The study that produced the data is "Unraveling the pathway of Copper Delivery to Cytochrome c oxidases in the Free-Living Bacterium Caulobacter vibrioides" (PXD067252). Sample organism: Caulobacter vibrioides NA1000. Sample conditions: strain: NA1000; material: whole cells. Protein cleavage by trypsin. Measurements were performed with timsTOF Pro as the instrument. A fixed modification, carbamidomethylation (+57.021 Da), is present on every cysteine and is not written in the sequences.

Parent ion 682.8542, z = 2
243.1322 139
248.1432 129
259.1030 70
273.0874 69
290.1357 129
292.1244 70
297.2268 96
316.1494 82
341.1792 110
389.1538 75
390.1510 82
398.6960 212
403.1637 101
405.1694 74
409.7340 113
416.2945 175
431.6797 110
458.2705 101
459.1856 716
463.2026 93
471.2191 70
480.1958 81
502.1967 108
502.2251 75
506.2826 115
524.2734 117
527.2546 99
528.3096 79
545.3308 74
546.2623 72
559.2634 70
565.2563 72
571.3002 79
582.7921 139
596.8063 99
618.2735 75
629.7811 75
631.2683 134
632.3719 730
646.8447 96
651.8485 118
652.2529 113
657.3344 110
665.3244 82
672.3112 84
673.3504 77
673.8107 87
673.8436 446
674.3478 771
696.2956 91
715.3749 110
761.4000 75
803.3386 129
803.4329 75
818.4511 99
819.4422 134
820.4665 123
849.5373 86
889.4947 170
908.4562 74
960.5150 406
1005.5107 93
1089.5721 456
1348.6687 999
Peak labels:
* 416.2945 = y3
* 545.3308 = y4
* 632.3719 = y5
* 818.4511 = y6
* 409.7340 = y6 2+
* 889.4947 = y7
* 960.5150 = y8
* 1089.5721 = y9
* 405.1694 = b3
* 528.3096 = y4-NH3
* 259.1030 = b2-NH3
* 459.1856 = b4-NH3
* 803.3386 = b7-NH3
* 248.1432 = a2
* 673.8436 = prec-H2O 2+
* 674.3478 = prec-NH3 2+
* 243.1322 = int EI
* 403.1637 = int WSE
Candidates:
1. QFEAAWSEIRK (prob. 0.99)
Molecular formula: C62H93N17O18 | Theoretical neutral mass: 1363.6884 Da | Matched intensity: 48% | Backbone bonds with an ion: 7 of 10 | Taxon: Caulobacter vibrioides | Order taken from the database: Q1-F2, I9-K11